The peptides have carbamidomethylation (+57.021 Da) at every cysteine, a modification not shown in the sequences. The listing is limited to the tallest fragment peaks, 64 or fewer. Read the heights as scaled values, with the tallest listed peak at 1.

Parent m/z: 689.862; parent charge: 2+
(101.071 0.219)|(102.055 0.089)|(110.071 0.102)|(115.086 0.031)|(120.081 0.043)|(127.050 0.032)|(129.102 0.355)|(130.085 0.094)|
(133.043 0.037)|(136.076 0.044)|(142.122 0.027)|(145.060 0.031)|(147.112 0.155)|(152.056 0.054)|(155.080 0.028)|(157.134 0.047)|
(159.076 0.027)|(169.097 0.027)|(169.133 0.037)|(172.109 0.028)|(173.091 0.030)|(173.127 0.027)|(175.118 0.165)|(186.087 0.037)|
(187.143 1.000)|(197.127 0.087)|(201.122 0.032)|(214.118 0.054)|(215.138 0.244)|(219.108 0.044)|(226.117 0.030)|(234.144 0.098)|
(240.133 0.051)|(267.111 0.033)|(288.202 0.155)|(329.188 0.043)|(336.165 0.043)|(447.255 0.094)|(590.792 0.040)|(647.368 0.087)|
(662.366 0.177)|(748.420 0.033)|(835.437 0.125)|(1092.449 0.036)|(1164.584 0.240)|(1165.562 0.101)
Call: TISGGQSTSLNVSK
Chance of being right: 99%
Modifications: none; Formula: C56H99N17O23; Matched intensity: 66%; Bonds covered: 7 of 13; Organism: Phaeocystis antarctica; Order not fixed by the main ion series: T1-I2, S3-Q6, S9-L10, N11-V12
Interpreted peaks: 101.071 immonium Q, 127.050 internal SG-H2O, 129.102 y1-H2O, 130.085 y1-NH3, 145.060 internal SG, 147.112 y1, 173.127 internal IS-CO, 186.087 internal GQ, 187.143 a2, 197.127 b2-H2O, 201.122 internal IS, 214.118 internal NV, 215.138 b2, 234.144 y2, 447.255 y4, 647.368 y6, 748.420 y7, 835.437 y8, 1164.584 y12

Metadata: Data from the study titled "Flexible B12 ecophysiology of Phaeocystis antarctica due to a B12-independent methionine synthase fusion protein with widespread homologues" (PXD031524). Origin (species): Phaeocystis antarctica. Digested with trypsin. Spectra from Q Exactive.